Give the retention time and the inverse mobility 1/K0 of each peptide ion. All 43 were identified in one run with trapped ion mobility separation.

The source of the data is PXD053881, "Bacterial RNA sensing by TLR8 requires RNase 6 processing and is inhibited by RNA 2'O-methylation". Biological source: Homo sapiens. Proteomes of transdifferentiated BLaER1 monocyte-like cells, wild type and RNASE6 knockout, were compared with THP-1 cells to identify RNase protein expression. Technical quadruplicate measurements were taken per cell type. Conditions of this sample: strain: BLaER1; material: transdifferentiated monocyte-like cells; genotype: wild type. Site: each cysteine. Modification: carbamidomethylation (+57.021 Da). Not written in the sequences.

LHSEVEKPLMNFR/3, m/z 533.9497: 33.9 min, 1/K0 0.856
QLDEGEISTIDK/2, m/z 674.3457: 37.8 min, 1/K0 0.950
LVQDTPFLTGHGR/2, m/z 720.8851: 36.6 min, 1/K0 1.003
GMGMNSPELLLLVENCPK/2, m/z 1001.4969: 85.0 min, 1/K0 1.172
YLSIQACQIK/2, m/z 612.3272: 42.2 min, 1/K0 0.902
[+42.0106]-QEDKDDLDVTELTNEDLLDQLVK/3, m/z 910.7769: 88.5 min, 1/K0 0.986
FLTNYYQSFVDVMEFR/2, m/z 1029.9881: 91.0 min, 1/K0 1.171
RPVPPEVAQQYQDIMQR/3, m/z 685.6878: 56.1 min, 1/K0 0.854
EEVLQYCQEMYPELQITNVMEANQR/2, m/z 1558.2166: 85.6 min, 1/K0 1.443
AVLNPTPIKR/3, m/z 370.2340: 18.7 min, 1/K0 0.735
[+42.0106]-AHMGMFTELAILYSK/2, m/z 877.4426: 87.3 min, 1/K0 1.091
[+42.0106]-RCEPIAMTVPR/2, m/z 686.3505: 42.1 min, 1/K0 0.953
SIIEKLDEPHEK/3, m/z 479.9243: 23.2 min, 1/K0 0.771
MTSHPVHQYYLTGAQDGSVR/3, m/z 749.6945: 25.8 min, 1/K0 0.917
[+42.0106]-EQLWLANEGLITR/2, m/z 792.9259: 83.5 min, 1/K0 1.029
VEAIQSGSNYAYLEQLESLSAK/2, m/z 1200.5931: 80.6 min, 1/K0 1.273
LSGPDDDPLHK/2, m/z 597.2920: 19.2 min, 1/K0 0.892
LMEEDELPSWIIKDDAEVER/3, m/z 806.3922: 77.7 min, 1/K0 0.935
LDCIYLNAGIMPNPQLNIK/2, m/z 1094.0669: 82.7 min, 1/K0 1.212
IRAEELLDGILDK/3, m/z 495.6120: 77.0 min, 1/K0 0.783
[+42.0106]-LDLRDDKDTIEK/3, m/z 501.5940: 32.5 min, 1/K0 0.797
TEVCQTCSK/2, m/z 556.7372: 3.1 min, 1/K0 0.828
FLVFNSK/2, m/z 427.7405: 47.8 min, 1/K0 0.761
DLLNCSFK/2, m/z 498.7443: 47.7 min, 1/K0 0.837
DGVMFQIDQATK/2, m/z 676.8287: 59.5 min, 1/K0 0.927
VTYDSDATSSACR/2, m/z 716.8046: 12.3 min, 1/K0 0.955
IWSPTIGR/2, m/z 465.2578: 43.6 min, 1/K0 0.812
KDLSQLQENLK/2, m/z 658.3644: 26.6 min, 1/K0 0.960
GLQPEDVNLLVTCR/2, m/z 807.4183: 68.4 min, 1/K0 1.040
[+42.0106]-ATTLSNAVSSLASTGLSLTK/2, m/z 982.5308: 87.8 min, 1/K0 1.204
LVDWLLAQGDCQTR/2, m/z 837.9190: 71.8 min, 1/K0 1.056
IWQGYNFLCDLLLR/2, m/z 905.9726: 93.9 min, 1/K0 1.107
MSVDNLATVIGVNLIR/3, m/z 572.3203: 89.1 min, 1/K0 0.855
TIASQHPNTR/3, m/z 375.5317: 2.9 min, 1/K0 0.715
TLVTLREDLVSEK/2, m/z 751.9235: 49.8 min, 1/K0 1.044
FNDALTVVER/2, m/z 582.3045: 46.0 min, 1/K0 0.883
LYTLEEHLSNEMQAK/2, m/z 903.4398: 49.8 min, 1/K0 1.122
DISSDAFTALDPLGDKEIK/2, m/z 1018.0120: 79.5 min, 1/K0 1.282
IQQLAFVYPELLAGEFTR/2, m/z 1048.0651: 90.9 min, 1/K0 1.210
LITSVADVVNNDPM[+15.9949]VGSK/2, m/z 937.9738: 60.8 min, 1/K0 1.102
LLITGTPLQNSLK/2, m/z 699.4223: 66.6 min, 1/K0 1.023
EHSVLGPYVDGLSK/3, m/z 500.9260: 51.5 min, 1/K0 0.759
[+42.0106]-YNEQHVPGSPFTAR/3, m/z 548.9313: 45.1 min, 1/K0 0.752